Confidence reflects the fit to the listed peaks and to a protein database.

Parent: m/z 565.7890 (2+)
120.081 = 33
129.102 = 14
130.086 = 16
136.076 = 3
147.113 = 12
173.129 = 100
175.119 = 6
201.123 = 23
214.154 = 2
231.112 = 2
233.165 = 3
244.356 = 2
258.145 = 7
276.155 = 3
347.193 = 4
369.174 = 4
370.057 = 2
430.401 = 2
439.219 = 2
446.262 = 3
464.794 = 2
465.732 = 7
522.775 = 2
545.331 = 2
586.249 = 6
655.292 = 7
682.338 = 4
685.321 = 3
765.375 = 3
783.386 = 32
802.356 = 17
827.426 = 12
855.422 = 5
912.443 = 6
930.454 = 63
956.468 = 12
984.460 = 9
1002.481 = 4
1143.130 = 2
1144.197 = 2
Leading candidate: SLFTDVVAEK with a sodium ion in place of a proton (+21.982 Da) (unlocalised) (good)
Source protein: Alpha-2-macroglobulin (A2M, Q7SIH1) | Residues: 72-81 | Taxon: Bos taurus
Marked peaks: 147.11 y_1 +K | 276.16 y_2 +E | 347.19 y_3 +A | 446.26 y_4 +V | 545.33 y_5 +V | 682.34 y_6 +D(na) | 783.39 y_7 +T | 930.45 y_8 +F | 465.73 y_8++ | 201.12 b_2 +SL | 586.25 b_5 +FTD(na) | 685.32 b_6 +V | 855.42 b_8 +VA | 984.46 b_9 +E | 129.10 y_1-H2O | 130.09 y_1-NH3 | 258.15 y_2-H2O | 765.38 y_7-H2O | 912.44 y_8-H2O | 173.13 a_2 | 827.43 a_8 | 956.47 a_9 | 120.08 immonium F

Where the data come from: The sample was prepared from Homo sapiens. Conditions of this sample: strain: TC-71; material: extracellular vesicles from cell culture medium; health: Ewing sarcoma; medium: IMDM with 10% vesicle-depleted fetal bovine serum; time: 24 h conditioning; extract: RIPA lysate, tryptic digest. Cleaved with trypsin. The spectra were recorded on Q Exactive.